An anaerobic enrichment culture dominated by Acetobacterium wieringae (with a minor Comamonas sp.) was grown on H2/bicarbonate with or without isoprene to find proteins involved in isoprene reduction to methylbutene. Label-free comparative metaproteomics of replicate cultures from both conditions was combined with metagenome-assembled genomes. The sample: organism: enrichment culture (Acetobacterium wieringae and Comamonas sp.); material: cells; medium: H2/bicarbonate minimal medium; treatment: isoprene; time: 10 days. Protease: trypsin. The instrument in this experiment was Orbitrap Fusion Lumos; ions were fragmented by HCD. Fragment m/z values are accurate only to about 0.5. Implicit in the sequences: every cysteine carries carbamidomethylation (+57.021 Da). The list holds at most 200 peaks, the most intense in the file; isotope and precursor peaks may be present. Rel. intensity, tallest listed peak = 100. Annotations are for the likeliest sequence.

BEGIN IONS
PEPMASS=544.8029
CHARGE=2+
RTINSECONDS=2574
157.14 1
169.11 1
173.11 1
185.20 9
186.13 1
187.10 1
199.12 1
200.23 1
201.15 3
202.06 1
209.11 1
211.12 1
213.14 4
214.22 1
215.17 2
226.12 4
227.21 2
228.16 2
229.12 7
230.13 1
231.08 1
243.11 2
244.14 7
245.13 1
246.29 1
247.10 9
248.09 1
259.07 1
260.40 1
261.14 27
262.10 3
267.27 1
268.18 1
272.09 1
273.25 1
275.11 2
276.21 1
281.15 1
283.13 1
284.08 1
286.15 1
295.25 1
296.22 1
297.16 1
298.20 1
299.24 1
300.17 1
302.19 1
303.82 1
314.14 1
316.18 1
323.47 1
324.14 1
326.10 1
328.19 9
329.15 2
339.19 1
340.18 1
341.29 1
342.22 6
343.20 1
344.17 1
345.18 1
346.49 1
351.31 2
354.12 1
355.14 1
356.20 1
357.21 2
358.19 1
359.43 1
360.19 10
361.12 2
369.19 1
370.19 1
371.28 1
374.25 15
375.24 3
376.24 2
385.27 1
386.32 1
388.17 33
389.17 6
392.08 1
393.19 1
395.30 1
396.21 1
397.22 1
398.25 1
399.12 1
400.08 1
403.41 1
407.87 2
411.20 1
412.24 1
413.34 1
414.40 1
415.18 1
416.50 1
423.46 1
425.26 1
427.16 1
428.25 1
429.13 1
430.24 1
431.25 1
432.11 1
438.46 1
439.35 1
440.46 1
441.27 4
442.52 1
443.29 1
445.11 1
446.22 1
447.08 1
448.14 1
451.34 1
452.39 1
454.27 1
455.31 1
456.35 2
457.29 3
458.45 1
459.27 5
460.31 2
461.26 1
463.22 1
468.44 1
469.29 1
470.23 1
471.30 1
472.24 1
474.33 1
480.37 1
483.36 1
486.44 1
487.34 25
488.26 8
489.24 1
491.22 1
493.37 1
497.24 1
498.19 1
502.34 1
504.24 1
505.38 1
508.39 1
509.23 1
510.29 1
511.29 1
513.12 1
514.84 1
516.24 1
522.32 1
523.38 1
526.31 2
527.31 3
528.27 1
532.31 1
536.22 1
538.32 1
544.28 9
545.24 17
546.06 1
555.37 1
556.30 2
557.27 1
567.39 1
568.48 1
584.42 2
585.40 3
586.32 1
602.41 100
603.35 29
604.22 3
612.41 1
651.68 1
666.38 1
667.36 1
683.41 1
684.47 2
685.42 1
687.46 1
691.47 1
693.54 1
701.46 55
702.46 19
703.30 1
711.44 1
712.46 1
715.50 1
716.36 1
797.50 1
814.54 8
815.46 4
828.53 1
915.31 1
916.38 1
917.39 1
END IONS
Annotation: y_2-H2O (243.11) | a_2 (247.10) | y_2 (261.14) | b_2 (275.11) | y_6-H2O 2+ (342.22) | y_3-NH3 (357.21) | a_3 (360.19) | y_3 (374.25) | y_3 13C (375.24) | b_3 (388.17) | b_3 13C (389.17) | y_7 2+ (407.87) | a_4 (459.27) | y_4 (487.34) | y_4 13C (488.26) | y_5 (602.41) | y_5 13C (603.35) | y_6-NH3 (684.47) | y_6-NH3 13C (685.42) | y_6 (701.46) | y_6 13C (702.46) | y_7 (814.54) | y_7 13C (815.46)
Ranked matches: {"(pyro)-QYLVDLLNK": 0.99}
Modified residues: cyclisation to pyroglutamate on the N-terminus
Chemical formula: C51H81N11O15
Calculated mass: 1087.5914 Da
Share of listed intensity explained: 63%
Backbone bonds with an ion: 6 of 8
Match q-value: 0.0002
Stretches of unproven order: Q1-Y2, N8-K9